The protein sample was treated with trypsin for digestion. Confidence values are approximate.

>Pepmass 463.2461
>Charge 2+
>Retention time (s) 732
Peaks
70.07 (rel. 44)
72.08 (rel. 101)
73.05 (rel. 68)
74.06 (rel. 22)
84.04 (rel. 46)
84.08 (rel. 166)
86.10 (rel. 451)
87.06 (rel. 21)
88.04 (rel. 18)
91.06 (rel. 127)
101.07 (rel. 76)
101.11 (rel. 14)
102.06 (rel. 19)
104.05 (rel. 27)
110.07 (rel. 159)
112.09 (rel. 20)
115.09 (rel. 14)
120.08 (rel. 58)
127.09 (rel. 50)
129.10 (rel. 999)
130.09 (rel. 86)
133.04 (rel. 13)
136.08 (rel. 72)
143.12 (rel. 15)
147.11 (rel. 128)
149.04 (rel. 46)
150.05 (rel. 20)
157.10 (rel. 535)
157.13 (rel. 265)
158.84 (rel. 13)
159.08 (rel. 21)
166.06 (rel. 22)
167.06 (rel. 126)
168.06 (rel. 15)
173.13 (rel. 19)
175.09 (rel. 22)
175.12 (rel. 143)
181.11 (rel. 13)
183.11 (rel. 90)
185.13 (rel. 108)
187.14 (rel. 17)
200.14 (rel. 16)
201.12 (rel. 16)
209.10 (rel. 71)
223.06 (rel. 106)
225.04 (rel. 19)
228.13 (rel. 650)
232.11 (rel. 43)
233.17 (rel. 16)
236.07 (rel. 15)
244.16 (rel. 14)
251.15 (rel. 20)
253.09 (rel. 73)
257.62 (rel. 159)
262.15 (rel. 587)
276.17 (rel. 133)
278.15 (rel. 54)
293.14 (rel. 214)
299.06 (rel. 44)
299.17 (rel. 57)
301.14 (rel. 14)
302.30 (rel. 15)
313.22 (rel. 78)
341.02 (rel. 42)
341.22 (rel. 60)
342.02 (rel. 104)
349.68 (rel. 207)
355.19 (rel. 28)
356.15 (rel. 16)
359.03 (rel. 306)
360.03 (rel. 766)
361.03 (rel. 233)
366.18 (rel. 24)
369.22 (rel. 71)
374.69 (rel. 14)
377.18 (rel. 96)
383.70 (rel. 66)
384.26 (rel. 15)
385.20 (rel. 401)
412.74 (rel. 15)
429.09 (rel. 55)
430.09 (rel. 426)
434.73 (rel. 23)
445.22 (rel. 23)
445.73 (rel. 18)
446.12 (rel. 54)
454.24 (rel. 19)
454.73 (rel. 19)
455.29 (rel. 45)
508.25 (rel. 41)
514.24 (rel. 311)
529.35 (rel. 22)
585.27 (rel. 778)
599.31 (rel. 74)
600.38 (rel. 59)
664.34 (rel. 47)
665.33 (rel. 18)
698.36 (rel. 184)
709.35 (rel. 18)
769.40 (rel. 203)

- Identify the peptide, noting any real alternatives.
  GVAIAHDSR (confidence 99%)

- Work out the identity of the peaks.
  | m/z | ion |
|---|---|
| 72.08 | imm V |
| 86.10 | imm L/I |
| 88.04 | imm D |
| 110.07 | imm H |
| 112.09 | imm R-NH3 |
| 129.10 | a2 |
| 157.10 | b2 |
| 157.13 | int AI-CO |
| 175.12 | y1 |
| 181.11 | int AH-CO |
| 185.13 | int AI |
| 200.14 | a3 |
| 209.10 | int AH |
| 228.13 | b3 |
| 253.09 | int HD |
| 257.62 | y4²⁺ |
| 262.15 | y2 |
| 293.14 | y5²⁺ |
| 313.22 | a4 |
| 341.22 | b4 |
| 349.68 | y6²⁺ |
| 377.18 | y3 |
| 385.20 | y7²⁺ |
| 434.73 | y8²⁺ |
| 454.24 | p-H2O²⁺ |
| 454.73 | p-NH3²⁺ |
| 514.24 | y4 |
| 585.27 | y5 |
| 664.34 | b7 |
| 698.36 | y6 |
| 769.40 | y7 |